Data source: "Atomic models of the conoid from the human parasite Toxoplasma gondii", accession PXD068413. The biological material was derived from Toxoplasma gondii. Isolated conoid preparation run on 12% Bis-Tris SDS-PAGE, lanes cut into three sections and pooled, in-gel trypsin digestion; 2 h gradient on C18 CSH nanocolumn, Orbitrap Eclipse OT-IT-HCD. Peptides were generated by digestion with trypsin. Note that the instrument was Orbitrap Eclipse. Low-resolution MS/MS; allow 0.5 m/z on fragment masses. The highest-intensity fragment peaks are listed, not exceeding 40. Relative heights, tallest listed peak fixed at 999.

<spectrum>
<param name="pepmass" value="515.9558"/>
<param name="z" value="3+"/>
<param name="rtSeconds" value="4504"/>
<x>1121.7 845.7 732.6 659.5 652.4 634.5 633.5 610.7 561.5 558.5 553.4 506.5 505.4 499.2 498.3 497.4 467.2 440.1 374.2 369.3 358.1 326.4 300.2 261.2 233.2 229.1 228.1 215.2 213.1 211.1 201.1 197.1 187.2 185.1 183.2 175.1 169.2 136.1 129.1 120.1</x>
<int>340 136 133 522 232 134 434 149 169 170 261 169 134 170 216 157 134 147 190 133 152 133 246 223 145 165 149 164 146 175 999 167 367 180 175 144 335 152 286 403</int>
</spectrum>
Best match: DLPVGAVEIFTEKK (prob. 0.90)
Theoretical neutral mass: 1544.8450 Da
Explained intensity: 41%
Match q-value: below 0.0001
Neutral mass: 1544.846 Da
Peak labels:
- imm F, 120.1
- a2, 201.1
- b2-H2O, 211.1
- b2, 229.1
- y12^3, 440.1
- y8^2, 497.4
- y4, 505.4
- b6, 553.4
- y10^2, 561.5
- y5 or b7, 652.4
- y12^2, 659.5
- y10, 1121.7